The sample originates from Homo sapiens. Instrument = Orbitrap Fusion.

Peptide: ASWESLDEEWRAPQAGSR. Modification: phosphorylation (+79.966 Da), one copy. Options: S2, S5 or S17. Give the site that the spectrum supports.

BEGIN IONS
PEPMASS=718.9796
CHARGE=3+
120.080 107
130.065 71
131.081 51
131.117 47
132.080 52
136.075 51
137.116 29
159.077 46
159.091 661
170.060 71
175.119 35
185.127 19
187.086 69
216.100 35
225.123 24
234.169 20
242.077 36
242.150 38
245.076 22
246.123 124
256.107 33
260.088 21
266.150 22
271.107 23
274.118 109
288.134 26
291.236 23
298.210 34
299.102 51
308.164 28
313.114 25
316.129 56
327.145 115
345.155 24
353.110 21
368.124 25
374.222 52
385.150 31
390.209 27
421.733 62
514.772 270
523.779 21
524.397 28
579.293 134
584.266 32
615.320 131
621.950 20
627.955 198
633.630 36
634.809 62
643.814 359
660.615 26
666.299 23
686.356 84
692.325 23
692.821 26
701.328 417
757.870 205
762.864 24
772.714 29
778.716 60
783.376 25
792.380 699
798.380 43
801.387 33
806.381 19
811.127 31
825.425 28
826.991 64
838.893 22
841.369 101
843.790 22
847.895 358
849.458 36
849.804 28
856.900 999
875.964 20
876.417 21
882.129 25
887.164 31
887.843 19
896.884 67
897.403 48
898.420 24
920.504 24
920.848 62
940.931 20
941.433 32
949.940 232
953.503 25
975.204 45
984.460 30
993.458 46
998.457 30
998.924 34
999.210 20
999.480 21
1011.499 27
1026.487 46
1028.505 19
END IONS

The site is S5: ASWES[+79.9663]LDEEWRAPQAGSR. The assignment to S5 agrees with b2+ at 159.077, y14++ at 841.369 and y16++ at 998.924, while the assignment to S2 does not. The observation of y9++ at 514.772, y11++ at 643.814 and y12++ at 701.328 is consistent with S5 and inconsistent with S17.

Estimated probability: 0.99
Assigned peaks: 131.081 a2+, 159.077 b2+, 159.091 immonium W, 175.119 y1+, 216.100 internal-AGS, 245.076 internal-DE, 246.123 internal-SW-CO, 256.107 internal-SW-H2O, 274.118 internal-SW, 288.134 internal-WE-CO, 308.164 y6++, 316.129 internal-WE, 327.145 b3-H2O+, 345.155 b3+, 390.209 y4+, 421.733 y8++, 514.772 y9++, 579.293 y10++, 615.320 y6+, 634.809 y11-H2O++, 643.814 y11++, 686.356 y7+, 692.325 y12-H2O++, 692.821 y12-NH3++, 701.328 y12++, 757.870 y13++, 792.380 y14-H3PO4++, 825.425 y8-NH3+, 841.369 y14++, 856.900 y15-H3PO4++, 896.884 y15-H2O++, 949.940 y16-H3PO4++, 993.458 y17-H3PO4++, 998.924 y16++